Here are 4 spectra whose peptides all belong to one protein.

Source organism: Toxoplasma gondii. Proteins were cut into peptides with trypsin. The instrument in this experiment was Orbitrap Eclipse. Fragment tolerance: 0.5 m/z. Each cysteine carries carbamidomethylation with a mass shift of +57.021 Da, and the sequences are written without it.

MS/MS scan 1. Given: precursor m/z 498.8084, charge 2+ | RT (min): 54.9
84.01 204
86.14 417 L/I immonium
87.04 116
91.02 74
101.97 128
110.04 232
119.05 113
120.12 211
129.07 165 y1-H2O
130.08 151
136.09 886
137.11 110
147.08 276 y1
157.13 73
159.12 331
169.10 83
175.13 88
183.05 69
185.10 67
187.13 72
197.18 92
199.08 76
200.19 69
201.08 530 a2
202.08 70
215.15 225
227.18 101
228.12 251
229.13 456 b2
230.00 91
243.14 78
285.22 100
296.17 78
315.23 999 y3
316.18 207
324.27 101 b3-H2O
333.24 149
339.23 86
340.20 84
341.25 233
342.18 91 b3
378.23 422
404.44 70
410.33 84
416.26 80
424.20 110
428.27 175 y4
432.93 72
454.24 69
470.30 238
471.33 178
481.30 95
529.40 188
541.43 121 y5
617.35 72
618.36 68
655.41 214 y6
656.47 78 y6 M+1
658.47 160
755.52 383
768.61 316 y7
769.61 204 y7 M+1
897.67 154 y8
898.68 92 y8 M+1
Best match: VELNIIPAK
Confidence: very strong, 99%

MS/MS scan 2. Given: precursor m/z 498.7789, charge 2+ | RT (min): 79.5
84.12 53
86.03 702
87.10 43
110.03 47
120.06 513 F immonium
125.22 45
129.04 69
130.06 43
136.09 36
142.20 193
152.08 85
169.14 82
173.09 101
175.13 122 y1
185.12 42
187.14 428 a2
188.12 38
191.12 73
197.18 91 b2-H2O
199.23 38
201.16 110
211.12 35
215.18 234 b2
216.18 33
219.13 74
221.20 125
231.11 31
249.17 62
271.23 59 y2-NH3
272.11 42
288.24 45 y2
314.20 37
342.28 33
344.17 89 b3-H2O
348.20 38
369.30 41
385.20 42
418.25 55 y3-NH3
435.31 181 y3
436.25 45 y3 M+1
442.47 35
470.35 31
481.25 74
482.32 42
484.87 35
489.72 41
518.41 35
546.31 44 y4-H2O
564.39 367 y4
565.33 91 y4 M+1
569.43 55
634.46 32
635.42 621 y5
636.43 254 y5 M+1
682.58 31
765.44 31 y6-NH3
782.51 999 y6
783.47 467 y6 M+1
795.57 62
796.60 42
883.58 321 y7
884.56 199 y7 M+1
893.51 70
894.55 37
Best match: LTFAEFLR
Confidence: very strong, 99%

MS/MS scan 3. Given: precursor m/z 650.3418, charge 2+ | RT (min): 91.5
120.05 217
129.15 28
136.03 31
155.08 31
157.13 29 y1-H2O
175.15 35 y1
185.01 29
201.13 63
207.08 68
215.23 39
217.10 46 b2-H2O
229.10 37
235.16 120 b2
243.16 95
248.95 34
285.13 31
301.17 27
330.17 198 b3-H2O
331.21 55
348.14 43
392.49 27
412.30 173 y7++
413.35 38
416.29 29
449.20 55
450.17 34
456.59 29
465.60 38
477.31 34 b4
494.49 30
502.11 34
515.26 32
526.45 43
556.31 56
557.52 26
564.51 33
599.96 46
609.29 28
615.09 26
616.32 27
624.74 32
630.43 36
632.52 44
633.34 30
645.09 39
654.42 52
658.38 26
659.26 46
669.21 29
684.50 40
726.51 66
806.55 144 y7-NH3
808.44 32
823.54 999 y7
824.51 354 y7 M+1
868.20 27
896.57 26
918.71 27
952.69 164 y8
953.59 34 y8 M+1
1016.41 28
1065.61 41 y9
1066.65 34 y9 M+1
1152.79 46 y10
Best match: FSLEPGLFSFR
Confidence: very strong, 99%

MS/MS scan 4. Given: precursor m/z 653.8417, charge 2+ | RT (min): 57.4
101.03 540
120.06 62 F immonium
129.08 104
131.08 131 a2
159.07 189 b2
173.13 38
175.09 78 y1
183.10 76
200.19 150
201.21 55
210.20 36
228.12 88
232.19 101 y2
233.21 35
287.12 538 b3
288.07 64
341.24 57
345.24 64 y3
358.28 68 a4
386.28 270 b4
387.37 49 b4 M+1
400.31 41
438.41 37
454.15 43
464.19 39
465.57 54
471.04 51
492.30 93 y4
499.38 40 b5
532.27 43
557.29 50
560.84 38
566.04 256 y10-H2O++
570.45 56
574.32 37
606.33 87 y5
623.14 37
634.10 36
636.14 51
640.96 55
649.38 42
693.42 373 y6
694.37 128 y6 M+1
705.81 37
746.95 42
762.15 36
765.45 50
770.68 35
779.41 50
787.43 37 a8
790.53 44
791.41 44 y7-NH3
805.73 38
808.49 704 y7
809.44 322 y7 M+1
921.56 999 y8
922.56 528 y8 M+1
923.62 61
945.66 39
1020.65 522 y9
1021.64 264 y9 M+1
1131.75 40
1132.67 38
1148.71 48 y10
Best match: SAQVIDSNFLGR
Confidence: very strong, 99%

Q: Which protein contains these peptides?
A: Myosin head (Motor domain) domain-containing protein (TGME49_291020, S8F3J9).